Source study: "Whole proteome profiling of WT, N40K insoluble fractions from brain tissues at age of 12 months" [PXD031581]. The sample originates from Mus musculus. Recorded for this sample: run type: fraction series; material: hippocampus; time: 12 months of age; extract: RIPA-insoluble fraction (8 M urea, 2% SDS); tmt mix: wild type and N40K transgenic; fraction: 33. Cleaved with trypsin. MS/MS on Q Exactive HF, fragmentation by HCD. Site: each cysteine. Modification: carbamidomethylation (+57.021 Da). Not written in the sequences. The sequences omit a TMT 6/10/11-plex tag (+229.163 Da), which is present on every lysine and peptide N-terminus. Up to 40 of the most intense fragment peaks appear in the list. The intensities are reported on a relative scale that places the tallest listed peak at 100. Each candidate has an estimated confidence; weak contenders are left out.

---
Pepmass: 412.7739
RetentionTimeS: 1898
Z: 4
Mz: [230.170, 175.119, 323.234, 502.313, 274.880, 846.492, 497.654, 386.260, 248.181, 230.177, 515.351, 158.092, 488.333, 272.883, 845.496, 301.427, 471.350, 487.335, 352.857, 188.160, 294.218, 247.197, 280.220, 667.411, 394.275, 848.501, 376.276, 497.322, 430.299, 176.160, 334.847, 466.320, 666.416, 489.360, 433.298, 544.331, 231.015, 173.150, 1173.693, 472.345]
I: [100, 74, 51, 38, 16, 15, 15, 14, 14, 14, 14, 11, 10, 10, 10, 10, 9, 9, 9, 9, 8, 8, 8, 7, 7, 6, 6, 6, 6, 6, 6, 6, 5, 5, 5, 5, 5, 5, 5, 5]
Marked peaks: 158.092 is y1-NH3; 175.119 is y1; 230.170 is intact tag; 294.218 is b1++; 323.234 is y3++; 394.275 is b3++; 502.313 is b5++; 515.351 is y2-NH3
Proposed sequence: KLSTDLKR (98%)
Chemical formula: C65[13C]12H137N16[15N]3O19
Calculated monoisotopic mass: 1647.0652 Da
Precursor error: +0.8 ppm
Bonds covered: 4 of 7
Order taken from the database: L2-S3, T4-D5, L6-K7